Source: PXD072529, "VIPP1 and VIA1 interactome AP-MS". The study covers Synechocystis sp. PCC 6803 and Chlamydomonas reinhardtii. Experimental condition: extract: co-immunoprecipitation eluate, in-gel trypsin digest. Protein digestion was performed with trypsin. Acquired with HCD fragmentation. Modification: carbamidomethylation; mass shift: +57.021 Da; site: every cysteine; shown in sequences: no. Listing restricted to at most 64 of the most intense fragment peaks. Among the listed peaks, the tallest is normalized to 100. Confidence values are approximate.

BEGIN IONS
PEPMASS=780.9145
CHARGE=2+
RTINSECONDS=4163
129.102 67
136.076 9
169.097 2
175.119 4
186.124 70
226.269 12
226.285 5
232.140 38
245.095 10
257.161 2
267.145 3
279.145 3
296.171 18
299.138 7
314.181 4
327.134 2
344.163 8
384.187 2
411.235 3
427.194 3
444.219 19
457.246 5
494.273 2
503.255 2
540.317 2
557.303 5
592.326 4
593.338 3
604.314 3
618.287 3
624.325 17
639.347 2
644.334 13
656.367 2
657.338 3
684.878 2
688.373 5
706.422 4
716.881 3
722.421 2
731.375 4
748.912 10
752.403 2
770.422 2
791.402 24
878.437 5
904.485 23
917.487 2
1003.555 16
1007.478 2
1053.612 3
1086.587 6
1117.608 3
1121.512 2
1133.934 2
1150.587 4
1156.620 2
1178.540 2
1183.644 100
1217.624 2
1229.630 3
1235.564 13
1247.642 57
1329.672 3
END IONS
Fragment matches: none made
Sequence: unassigned